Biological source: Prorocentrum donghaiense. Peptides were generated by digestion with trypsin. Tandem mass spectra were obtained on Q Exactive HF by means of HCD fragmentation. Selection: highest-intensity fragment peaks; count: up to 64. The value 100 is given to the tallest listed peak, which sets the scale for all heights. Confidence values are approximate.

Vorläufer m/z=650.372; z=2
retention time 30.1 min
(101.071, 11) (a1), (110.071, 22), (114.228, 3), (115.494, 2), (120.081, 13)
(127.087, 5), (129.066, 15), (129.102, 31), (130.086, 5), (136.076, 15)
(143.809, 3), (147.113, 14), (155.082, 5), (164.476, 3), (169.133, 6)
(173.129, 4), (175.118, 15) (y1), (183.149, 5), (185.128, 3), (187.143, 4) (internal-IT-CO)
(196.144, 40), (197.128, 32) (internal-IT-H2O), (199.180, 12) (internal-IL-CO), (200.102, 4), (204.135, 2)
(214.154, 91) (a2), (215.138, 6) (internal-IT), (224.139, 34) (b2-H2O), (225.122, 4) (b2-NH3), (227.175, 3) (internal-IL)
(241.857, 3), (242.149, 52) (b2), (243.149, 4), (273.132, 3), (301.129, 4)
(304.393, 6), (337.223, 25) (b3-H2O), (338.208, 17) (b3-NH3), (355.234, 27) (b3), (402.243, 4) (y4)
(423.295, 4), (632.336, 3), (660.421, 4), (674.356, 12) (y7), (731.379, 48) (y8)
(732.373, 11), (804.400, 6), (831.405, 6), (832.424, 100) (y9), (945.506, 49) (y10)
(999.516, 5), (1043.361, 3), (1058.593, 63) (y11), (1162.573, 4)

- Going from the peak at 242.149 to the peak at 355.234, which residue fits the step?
  Spacing 113.085 -> leucine or isoleucine (L/I), residue mass 113.084.

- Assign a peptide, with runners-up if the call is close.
  QILITGGNTGLGR
Confidence: 99%

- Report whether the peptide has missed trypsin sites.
  Missed sites: 0.

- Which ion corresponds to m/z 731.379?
  That's y8 at m/z 731.379, in other words the last 8 residues (GGNTGLGR), charge 1+.

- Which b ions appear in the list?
  b2 and b3.